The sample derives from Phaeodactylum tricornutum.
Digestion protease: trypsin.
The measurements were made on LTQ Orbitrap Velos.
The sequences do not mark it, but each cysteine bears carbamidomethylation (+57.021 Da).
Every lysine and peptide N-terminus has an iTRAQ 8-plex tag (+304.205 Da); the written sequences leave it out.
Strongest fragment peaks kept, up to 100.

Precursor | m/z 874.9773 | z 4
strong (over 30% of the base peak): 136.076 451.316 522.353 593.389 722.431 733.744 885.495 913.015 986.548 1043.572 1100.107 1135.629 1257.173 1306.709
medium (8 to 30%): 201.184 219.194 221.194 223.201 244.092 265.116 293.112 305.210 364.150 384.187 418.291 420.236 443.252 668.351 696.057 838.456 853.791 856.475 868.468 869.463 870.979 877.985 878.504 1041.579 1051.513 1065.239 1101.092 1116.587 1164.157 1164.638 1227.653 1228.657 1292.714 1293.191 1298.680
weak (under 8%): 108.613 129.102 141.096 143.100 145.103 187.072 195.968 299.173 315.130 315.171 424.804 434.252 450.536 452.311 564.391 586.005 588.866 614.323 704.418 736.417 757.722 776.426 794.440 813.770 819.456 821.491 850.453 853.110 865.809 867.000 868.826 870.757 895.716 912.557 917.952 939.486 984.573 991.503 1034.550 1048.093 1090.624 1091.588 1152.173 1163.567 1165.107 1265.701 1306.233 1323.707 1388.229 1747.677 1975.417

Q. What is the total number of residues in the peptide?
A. Length: 24 residues.

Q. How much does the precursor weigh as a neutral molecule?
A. With 1.00728 as the proton mass, (m/z − 1.00728) × 4 = 3495.880 Da.

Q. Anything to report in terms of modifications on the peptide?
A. No, nothing to report.

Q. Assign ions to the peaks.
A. [(136.076, "Imm-Y"), (187.072, "internal GE"), (244.092, "internal GEG"), (265.116, "internal YE-28"), (293.112, "internal YE"), (305.210, "tag ion"), (315.130, "internal AGEG"), (364.150, "internal YEA"), (384.187, "internal PTAN"), (420.236, "b1"), (434.252, "y5-18^2"), (443.252, "y5^2"), (451.316, "y1"), (522.353, "y2"), (593.389, "y3"), (614.323, "y9^2"), (668.351, "b3"), (704.418, "y4-18"), (722.431, "y4"), (856.475, "b10^2"), (868.468, "y5-17"), (885.495, "y5"), (913.015, "b11^2"), (984.573, "y6"), (986.548, "b12^2"), (1034.550, "b13-18^2"), (1041.579, "y7"), (1043.572, "b13^2"), (1091.588, "b14-17^2"), (1100.107, "b14^2"), (1135.629, "b15^2"), (1164.157, "b16^2"), (1227.653, "y9"), (1228.657, "b17^2"), (1257.173, "b18^2"), (1298.680, "y10"), (1306.709, "b19^2"), (1388.229, "b20^2")]

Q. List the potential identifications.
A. DFTPTANIDKLFNIAGEGVYEAAK
Match confidence: very strong, 99%
Next best: -

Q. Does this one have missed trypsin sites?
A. The peptide has 1, after K10.